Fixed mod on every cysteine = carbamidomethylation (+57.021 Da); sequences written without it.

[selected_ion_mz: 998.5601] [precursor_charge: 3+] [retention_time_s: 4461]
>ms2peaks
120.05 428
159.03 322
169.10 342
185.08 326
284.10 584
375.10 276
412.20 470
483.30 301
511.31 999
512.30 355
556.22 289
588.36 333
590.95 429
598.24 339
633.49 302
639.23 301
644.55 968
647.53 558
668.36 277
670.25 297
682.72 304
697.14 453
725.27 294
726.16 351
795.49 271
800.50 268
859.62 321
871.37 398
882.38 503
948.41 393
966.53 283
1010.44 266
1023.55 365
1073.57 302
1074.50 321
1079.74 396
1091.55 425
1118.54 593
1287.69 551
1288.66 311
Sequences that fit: {"KLAVVPQGGNTDLVGASVPVFDEIVLSLR": 0.90}
Error: -0.4 ppm
Bond coverage: 9 of 28
Protein: D-2-hydroxyglutarate--pyruvate transhydrogenase DLD3 (DLD3, P39976)
Position in protein: 91-119
Protein's organism: Saccharomyces cerevisiae
Observed mass: 2992.658 Da
Fragment annotation: 120.05 imm(F); 375.10 y3; 412.20 b4; 511.31 b5; 512.30 b5 iso1; 590.95 b12²⁺; 644.55 y11²⁺; 647.53 b13²⁺; 697.14 b14²⁺; 725.27 b15²⁺; 795.49 b17-H2O²⁺; 1091.55 y9; 1287.69 y11; 1288.66 y11 iso1

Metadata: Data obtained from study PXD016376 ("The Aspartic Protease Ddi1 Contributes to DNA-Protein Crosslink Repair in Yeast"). Sample: Saccharomyces cerevisiae. The sample: material: chromatin fraction. Protein digestion was performed with trypsin. These are HCD spectra acquired on Orbitrap Fusion. Fragment tolerance: 0.5 m/z.